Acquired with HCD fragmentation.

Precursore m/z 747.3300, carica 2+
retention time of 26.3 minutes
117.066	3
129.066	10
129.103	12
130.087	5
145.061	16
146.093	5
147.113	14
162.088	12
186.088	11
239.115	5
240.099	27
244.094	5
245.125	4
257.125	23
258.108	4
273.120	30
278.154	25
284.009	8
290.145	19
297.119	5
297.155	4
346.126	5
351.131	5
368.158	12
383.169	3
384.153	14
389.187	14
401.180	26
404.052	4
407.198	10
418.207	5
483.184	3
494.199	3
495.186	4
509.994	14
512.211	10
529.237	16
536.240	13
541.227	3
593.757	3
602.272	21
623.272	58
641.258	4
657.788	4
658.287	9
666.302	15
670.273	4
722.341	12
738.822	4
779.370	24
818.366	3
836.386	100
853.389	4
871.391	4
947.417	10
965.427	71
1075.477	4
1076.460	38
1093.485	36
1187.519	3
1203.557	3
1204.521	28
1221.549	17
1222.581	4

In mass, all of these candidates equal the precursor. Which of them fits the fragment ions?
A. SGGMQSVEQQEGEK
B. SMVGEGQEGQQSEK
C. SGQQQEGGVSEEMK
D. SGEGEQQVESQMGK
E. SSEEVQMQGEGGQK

C. In terms of matched b and y ions, the counts are 2 for A, 1 for B, 17 for C, 2 for D and 1 for E.

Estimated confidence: fairly confident
Fragment annotation: 147.11 is y1, 278.15 is y2, 407.20 is y3, 536.24 is y4, 623.27 is y5, 722.34 is y6, 779.37 is y7, 836.39 is y8, 965.43 is y9, 1093.49 is y10, 1221.55 is y11, 145.06 is b2, 273.12 is b3, 401.18 is b4, 529.24 is b5, 658.29 is b6, 871.39 is b9, 129.10 is y1-H2O, 130.09 is y1-NH3, 389.19 is y3-H2O, 818.37 is y8-H2O, 947.42 is y9-H2O, 1075.48 is y10-H2O, 1076.46 is y10-NH3, 1204.52 is y11-NH3, 602.27 is y11-H2O++, 666.30 is y12-H2O++, 383.17 is b4-H2O, 384.15 is b4-NH3, 512.21 is b5-NH3, 641.26 is b6-NH3, 853.39 is b9-H2O, 117.07 is a2, 245.13 is a3, 738.82 is p-NH3++, 186.09 is internal GQ, 240.10 is internal QE-H2O, 244.09 is internal EGG, 257.13 is internal QQ, 258.11 is internal QE, 346.13 is internal SEE